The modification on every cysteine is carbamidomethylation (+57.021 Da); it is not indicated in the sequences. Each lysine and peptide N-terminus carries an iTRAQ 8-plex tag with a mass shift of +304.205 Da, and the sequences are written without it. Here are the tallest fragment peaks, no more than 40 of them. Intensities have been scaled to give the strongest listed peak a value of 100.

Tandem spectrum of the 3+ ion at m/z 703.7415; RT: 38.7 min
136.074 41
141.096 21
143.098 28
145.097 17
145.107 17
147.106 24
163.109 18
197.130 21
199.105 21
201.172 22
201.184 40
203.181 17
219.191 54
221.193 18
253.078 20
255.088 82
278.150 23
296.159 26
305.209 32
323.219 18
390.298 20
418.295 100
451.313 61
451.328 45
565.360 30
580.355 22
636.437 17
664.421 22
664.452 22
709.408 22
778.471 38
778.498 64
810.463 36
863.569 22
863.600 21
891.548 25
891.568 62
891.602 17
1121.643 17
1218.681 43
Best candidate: IFVGGLPPTLTEEK (prob. 90%)
Molecular formula: C84[13C]14H161N21[15N]2O27
Error: -15.0 ppm
Share of listed intensity explained: 45%
Backbone bonds with an ion: 10 of 13
Precursor neutral mass: 2108.203 Da
Residues the ladder does not order: P8-L10
Explained peaks: y1 = 451.313, y2 = 580.355, y3 = 709.408, y4 = 810.463, y7 = 1121.643, y8 = 1218.681, b1 = 418.295, b2 = 565.360, b3 = 664.421, b5 = 778.471, b6 = 891.568, a1 = 390.298, a3 = 636.437, int. PPT-H2O = 278.150, int. PPT = 296.159, whole tag = 305.209

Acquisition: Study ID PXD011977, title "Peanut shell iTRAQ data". The sample was sourced from Arachis hypogaea. Conditions of this sample: run type: fraction series; material: shell; extract: high-pH reversed-phase peptide fraction; itraq channels: mixed treatment conditions. Digestion protease: trypsin. Source instrument: TripleTOF 5600.